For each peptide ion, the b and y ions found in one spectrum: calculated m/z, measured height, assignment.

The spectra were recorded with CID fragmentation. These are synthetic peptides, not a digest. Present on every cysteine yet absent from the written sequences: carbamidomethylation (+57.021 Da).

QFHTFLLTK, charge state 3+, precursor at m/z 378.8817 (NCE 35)
(147.1128 5) y1
(181.1259 6) y3^2+
(207.1002 2) b3^2+
(237.6679 4) y4^2+
(248.1605 23) y2
(257.6241 2) b4^2+
(276.1343 1) b2
(311.2021 2) y5^2+
(331.1583 10) b5^2+
(361.2445 100) y3
(387.7003 1) b6^2+
(413.1932 8) b3
(430.2554 6) y7^2+
(444.2423 1) b7^2+
(474.3286 57) y4
(494.7662 5) b8^2+
(503.7896 10) y8^2+
(514.2408 1) b4
(621.3970 4) y5
(661.3093 2) b5
(722.4447 1) y6
(774.3933 1) b6
(887.4774 1) b7

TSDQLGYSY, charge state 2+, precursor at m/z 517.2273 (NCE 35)
(182.0812 43) y1
(189.0870 2) b2
(269.1132 52) y2
(304.1139 2) b3
(432.1725 39) b4
(432.1765 39) y3
(489.1980 100) y4
(545.2566 44) b5
(602.2780 29) b6
(602.2820 29) y5
(730.3406 3) y6
(765.3414 51) b7
(845.3676 1) y7
(852.3734 29) b8
(932.3996 1) y8

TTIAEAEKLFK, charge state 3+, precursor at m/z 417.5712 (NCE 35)
(147.1128 1) y1
(203.1026 8) b2
(204.1363 1) y3^2+
(268.1837 1) y4^2+
(294.1812 1) y2
(316.1867 1) b3
(332.7050 1) y5^2+
(368.2236 3) y6^2+
(387.2238 1) b4
(407.2653 1) y3
(422.7242 1) b8^2+
(432.7449 1) y7^2+
(468.2635 11) y8^2+
(479.2662 1) b9^2+
(516.2664 1) b5
(524.8055 100) y9^2+
(535.3602 1) y4
(552.8004 1) b10^2+
(575.3293 7) y10^2+
(664.4028 1) y5
(716.3461 1) b7
(735.4399 1) y6
(844.4411 1) b8
(864.4825 1) y7
(935.5197 1) y8
(957.5251 1) b9
(1048.6038 1) y9

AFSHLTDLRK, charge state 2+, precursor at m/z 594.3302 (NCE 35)
(219.1128 2) b2
(303.2139 3) y2
(306.1448 1) b3
(329.1714 1) b6^2+
(373.2320 1) y6^2+
(416.2980 100) y3
(441.7614 26) y7^2+
(443.2037 12) b4
(443.2269 12) b8^2+
(485.2774 44) y8^2+
(521.2775 21) b9^2+
(531.3250 12) y4
(556.2878 30) b5
(558.8116 8) y9^2+
(632.3726 38) y5
(657.3355 7) b6
(745.4567 31) y6
(772.3624 87) b7
(882.5156 7) y7
(885.4465 4) b8
(969.5476 9) y8
(1041.5476 6) b9

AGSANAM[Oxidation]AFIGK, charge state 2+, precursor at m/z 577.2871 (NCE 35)
(204.1343 63) y2
(216.0979 7) b3
(287.1350 8) b4
(317.2183 49) y3
(341.6833 1) y6^2+
(377.2018 1) y7^2+
(401.1779 11) b5
(434.2233 7) y8^2+
(464.2867 42) y4
(469.7419 14) y9^2+
(472.2150 19) b6
(513.2579 47) y10^2+
(535.3239 40) y5
(541.7686 16) y11^2+
(619.2504 8) b7
(682.3593 67) y6
(690.2875 10) b8
(753.3964 69) y7
(837.3560 24) b9
(867.4393 100) y8
(938.4764 21) y9
(950.4400 71) b10
(1007.4615 9) b11
(1025.5084 5) y10
(1082.5299 1) y11

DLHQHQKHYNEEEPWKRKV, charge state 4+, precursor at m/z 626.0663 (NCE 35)
(211.1031 1) b5^3+
(229.1183 2) b2
(239.4904 3) y5^3+
(246.1812 3) y2
(265.6923 1) y4^2+
(296.4876 1) b7^3+
(316.1510 1) b5^2+
(342.1739 2) b8^3+
(357.8697 11) y8^3+
(358.7319 5) y5^2+
(366.1772 15) b3
(380.1803 1) b6^2+
(402.2823 8) y3
(407.2583 100) y6^2+
(434.5427 1) b10^3+
(438.8982 2) y10^3+
(444.2278 12) b7^2+
(471.7796 40) y7^2+
(477.5569 2) b11^3+
(494.2358 12) b4
(512.7572 4) b8^2+
(520.5710 8) b12^3+
(530.3773 27) y4
(536.3009 22) y8^2+
(538.9390 65) y12^3+
(563.5853 13) b13^3+
(581.6373 14) y13^3+
(595.9362 8) b14^3+
(631.2947 5) b5
(651.3104 5) b10^2+
(657.8437 26) y10^2+
(657.9626 26) b15^3+
(670.0098 42) y15^3+
(700.6609 7) b16^3+
(715.8316 18) b11^2+
(716.4566 28) y5
(739.3754 59) y11^2+
(752.6946 8) b17^3+
(758.3823 70) y17^3+
(759.3533 15) b6
(780.3529 71) b12^2+
(795.3929 12) b18^3+
(807.9048 68) y12^2+
(813.5094 27) y6
(844.8742 78) b13^2+
(871.9523 9) y13^2+
(887.4482 14) b7
(893.4006 3) b14^2+
(935.9816 2) y14^2+
(942.5519 4) y7
(1004.5110 5) y15^2+
(1024.5071 1) b8
(1050.4878 1) b16^2+
(1068.5403 1) y16^2+
(1071.5946 1) y8
(1187.5704 1) b9
(1200.6372 1) y9
(1314.6801 1) y10
(1477.7434 1) y11

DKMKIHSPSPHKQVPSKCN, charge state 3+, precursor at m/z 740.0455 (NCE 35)
(244.1292 2) b2
(252.1360 1) b4^2+
(254.6128 1) y4^2+
(293.0914 14) y2
(375.1697 13) b3
(377.2074 1) b6^2+
(421.1864 7) y3
(480.7502 6) y8^2+
(503.2646 12) b4
(508.2184 4) y4
(512.7659 5) b9^2+
(549.2797 5) y9^2+
(597.8060 17) y10^2+
(605.2712 84) y5
(616.3487 26) b5
(629.8217 24) b11^2+
(641.3221 9) y11^2+
(689.8484 100) y12^2+
(693.8691 54) b12^2+
(704.3396 39) y6
(753.4076 23) b6
(757.8984 12) b13^2+
(801.8939 78) y14^2+
(807.4327 79) b14^2+
(832.3982 10) y7
(840.4396 22) b7
(855.9590 6) b15^2+
(858.4359 48) y15^2+
(899.4750 8) b16^2+
(922.4834 43) y16^2+
(937.4924 4) b8
(960.4931 16) y8
(963.5225 79) b17^2+
(988.0037 59) y17^2+
(1024.5244 12) b9
(1043.5378 4) b18^2+
(1097.5520 3) y9
(1121.5771 2) b10
(1194.6049 5) y10
(1258.6361 5) b11
(1281.6368 1) y11
(1378.6896 4) y12
(1465.7217 1) y13
(1514.7897 1) b13
(1613.8580 4) b14

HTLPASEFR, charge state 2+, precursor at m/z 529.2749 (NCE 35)
(175.1190 1) y1
(225.1290 1) b4^2+
(239.1139 4) b2
(304.1635 1) b6^2+
(305.1532 1) y5^2+
(322.1874 5) y2
(352.1979 2) b3
(353.6796 1) y6^2+
(410.2216 1) y7^2+
(449.2507 1) b4
(451.2299 1) y3
(520.2878 100) b5
(538.2620 1) y4
(607.3198 1) b6
(609.2991 1) y5
(706.3519 9) y6
(736.3624 3) b7
(819.4359 7) y7
(883.4308 1) b8
(920.4836 3) y8

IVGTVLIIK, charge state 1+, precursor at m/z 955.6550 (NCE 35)
(270.1812 1) b3
(371.2289 20) b4
(373.2809 17) y3
(470.2973 32) b5
(486.3650 47) y4
(583.3813 99) b6
(585.4334 12) y5
(686.4811 8) y6
(696.4655 100) b7
(743.5026 45) y7
(809.5495 27) b8
(842.5710 7) y8

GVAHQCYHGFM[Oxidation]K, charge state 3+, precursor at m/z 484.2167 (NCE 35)
(147.1128 1) y1
(157.0972 6) b2
(183.1002 2) b4^2+
(221.1120 2) y3^2+
(228.1343 3) b3
(247.1295 1) b5^2+
(294.1482 2) y2
(318.1521 6) y5^2+
(327.1448 1) b6^2+
(365.1932 7) b4
(399.6838 4) y6^2+
(408.6765 27) b7^2+
(441.2166 8) y3
(479.6991 1) y7^2+
(493.2518 2) b5
(498.2381 18) y4
(505.7167 7) b9^2+
(543.7284 17) y8^2+
(579.2509 11) b10^2+
(612.2579 50) y9^2+
(635.2970 9) y5
(647.7764 100) y10^2+
(652.7686 15) b11^2+
(653.2824 20) b6
(697.3106 1) y11^2+
(798.3604 2) y6
(816.3458 5) b7
(953.4047 1) b8
(958.3910 2) y7
(1010.4261 1) b9
(1086.4496 2) y8

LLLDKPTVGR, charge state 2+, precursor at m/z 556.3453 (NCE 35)
(175.1190 1) y1
(227.1754 22) b2
(232.1404 3) y2
(265.1583 1) y5^2+
(292.1943 1) b5^2+
(329.2057 11) y6^2+
(331.2088 1) y3
(340.2595 4) b3
(386.7192 5) y7^2+
(391.2445 1) b7^2+
(432.2565 3) y4
(443.2613 65) y8^2+
(455.2864 18) b4
(469.2895 1) b9^2+
(499.8033 27) y9^2+
(529.3093 100) y5
(583.3813 3) b5
(657.4042 35) y6
(680.4341 1) b6
(772.4312 32) y7
(781.4818 1) b7
(880.5502 1) b8
(885.5153 26) y8
(937.5717 1) b9
(998.5993 1) y9

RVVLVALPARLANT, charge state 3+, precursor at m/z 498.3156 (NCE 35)
(234.1084 7) y2
(234.6683 1) b4^2+
(256.1768 1) b2
(284.2025 1) b5^2+
(305.1456 2) y3
(319.7210 30) b6^2+
(371.7140 69) y7^2+
(376.2631 100) b7^2+
(418.2296 2) y4
(424.7895 3) b8^2+
(428.2560 8) y8^2+
(460.3080 1) b9^2+
(463.7745 4) y9^2+
(468.3293 2) b4
(538.3586 7) b10^2+
(567.3977 8) b5
(569.8508 1) y11^2+
(574.3307 1) y5
(594.9006 6) b11^2+
(619.3850 1) y12^2+
(630.4191 50) b12^2+
(638.4348 76) b6
(645.3679 2) y6
(668.9192 1) y13^2+
(687.4406 38) b13^2+
(742.4206 89) y7
(751.5189 48) b7
(855.5047 1) y8
(926.5418 1) y9